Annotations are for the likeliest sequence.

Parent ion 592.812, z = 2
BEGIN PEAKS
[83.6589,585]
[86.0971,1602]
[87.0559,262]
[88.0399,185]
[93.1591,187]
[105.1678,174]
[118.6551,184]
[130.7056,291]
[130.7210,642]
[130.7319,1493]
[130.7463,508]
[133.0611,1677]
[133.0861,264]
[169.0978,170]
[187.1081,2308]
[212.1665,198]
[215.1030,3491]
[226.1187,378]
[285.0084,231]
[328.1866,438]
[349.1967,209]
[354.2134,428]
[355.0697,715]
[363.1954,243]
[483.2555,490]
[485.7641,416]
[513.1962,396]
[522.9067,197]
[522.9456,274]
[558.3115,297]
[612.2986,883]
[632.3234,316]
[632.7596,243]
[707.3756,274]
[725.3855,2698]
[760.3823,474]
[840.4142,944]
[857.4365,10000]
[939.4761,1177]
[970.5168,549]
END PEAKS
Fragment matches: [(133.0611, "y1"), (632.3234, "y5"), (760.3823, "y6"), (857.4365, "y7"), (970.5168, "y8"), (485.7641, "y8(2+)"), (215.1030, "b2"), (328.1866, "b3"), (939.4761, "b8"), (840.4142, "y7-17"), (88.0399, "a1"), (187.1081, "a2"), (226.1187, "internal-PQ"), (354.2134, "internal-PQK"), (483.2555, "internal-PQKE"), (612.2986, "internal-PQKEE"), (725.3855, "internal-PQKEEI"), (86.0971, "Imm-L/I"), (87.0559, "Imm-N")]
Peptide matches:
1. DVLPQKEEIN [confident, 99%]
Modified residues: none
Molecular formula: C51H85N13O19
Explained intensity: 79%
Cleavages seen: 6 of 9
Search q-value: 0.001
Source protein: LINE-1 type transposase domain-containing protein 1 (L1TD1, Q5T7N2)
Order not fixed by the main ion series: D1-V2, K6-E8

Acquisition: Material from Homo sapiens was analysed. Sample conditions: strain: Fibro-iPSC; material: cells; treatment: untreated; extract: MHC class I immunoprecipitation (W6/32). Digestion protocol: none (no protease). The measurements were made on Q Exactive HF.